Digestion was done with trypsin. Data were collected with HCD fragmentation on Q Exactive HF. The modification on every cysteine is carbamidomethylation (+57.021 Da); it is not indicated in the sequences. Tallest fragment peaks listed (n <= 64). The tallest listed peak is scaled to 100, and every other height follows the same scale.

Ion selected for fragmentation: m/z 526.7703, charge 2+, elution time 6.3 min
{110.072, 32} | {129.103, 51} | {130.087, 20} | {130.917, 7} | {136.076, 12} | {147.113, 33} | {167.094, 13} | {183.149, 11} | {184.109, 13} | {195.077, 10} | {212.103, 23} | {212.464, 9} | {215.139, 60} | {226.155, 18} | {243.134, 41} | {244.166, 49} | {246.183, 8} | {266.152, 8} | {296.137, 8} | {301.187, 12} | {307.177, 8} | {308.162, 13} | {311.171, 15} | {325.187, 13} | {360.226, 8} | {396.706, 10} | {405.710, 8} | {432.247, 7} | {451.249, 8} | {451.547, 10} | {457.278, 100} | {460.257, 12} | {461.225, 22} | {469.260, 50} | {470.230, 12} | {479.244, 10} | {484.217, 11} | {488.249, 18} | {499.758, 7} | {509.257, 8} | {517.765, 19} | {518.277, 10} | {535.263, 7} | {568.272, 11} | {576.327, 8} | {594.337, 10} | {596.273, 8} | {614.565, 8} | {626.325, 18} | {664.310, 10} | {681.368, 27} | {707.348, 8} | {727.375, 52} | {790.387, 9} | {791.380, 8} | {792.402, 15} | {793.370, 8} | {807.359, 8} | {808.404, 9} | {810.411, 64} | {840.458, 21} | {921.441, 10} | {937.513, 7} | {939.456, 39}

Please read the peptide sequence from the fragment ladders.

The precursor is at m/z 526.7703, its charge is 2+, and its neutral mass is 1051.526 Da.

The y series is read from the C-terminus and starts from water plus a proton (19.018):
y1 147.113: +128.095 = K
y2 246.183: +99.070 = V
y3 360.226: +114.043 = N
y4 457.278: +97.052 = P
y5 594.337: +137.059 = H
y6 681.368: +87.031 = S
y7 810.411: +129.043 = E
y8 939.456: +129.045 = E
MH+ exceeds the last y ion by 113.08, corresponding to L/I

b ions, from the N-terminus, starting at a proton (1.007):
b2 243.134: +242.127 = a mass that would fit E + L/I, or K + N
b? 596.273: +353.139 = a gap (residues unknown)
b? 807.359: +211.086 = a mass that would fit N + P
From: last b ion; to: whole peptide (MH+ - H2O); difference: 227.16 = a mass that would fit K + V

LEESHPNVK is the matched peptide, and its calculated mass is 1051.530 Da. The ladders do not distinguish L from I.

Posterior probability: 0.99
Peak annotations: {"147.113": "y(1) +K", "246.183": "y(2) +V", "360.226": "y(3) +N", "457.278": "y(4) +P", "594.337": "y(5) +H", "681.368": "y(6) +S", "810.411": "y(7) +E", "405.710": "y(7)++", "939.456": "y(8) +E", "470.230": "y(8)++", "243.134": "b(2) +LE", "596.273": "b(5) +ESH", "807.359": "b(7) +PN", "129.103": "y(1)-H2O", "130.087": "y(1)-NH3", "792.402": "y(7)-H2O", "396.706": "y(7)-H2O++", "921.441": "y(8)-H2O", "461.225": "y(8)-H2O++", "215.139": "a(2)", "568.272": "a(5)", "517.765": "precursor-H2O++", "184.109": "internal PN-CO", "212.103": "internal PN", "311.171": "internal PNV", "110.072": "immonium H"}